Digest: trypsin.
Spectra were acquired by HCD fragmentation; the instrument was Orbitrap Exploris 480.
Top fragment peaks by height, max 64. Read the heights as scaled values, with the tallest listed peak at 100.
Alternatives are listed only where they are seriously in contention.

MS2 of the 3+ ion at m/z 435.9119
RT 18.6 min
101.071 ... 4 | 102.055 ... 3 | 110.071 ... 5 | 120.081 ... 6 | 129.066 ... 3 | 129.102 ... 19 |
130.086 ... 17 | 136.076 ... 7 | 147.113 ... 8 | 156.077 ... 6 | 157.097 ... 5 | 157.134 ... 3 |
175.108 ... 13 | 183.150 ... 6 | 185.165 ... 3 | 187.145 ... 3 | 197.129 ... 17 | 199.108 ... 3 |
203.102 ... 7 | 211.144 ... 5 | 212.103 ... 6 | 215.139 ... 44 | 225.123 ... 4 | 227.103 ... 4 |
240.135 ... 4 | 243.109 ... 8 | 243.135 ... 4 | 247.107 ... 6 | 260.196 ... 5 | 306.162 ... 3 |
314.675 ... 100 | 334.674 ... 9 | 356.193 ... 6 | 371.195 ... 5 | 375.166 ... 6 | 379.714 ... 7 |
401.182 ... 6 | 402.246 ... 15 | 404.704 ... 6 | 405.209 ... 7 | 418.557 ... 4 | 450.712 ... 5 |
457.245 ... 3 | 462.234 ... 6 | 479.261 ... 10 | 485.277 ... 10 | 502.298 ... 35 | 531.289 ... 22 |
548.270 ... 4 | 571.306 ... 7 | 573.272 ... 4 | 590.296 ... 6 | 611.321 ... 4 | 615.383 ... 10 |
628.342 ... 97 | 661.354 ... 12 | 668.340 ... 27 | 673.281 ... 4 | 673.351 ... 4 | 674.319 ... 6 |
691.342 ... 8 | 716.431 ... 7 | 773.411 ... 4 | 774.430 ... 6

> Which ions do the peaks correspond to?
m/z 147.113: y1
m/z 260.196: y2
m/z 502.298: y4
m/z 615.383: y5
m/z 716.431: y6
m/z 405.209: b3
m/z 462.234: b4
m/z 590.296: b5
m/z 691.342: b6
m/z 129.102: y1-H2O
m/z 130.086: y1-NH3
m/z 485.277: y4-NH3
m/z 240.135: b2-H2O
m/z 573.272: b5-NH3
m/z 674.319: b6-NH3
m/z 571.306: b10-H2O^2+
m/z 356.193: internal-INQ
m/z 101.071: immonium Q
m/z 102.055: immonium E
m/z 120.081: immonium F

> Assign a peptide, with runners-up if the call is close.
KEFGQTINQLK, almost certain

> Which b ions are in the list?
b3, b4, b5 and b6.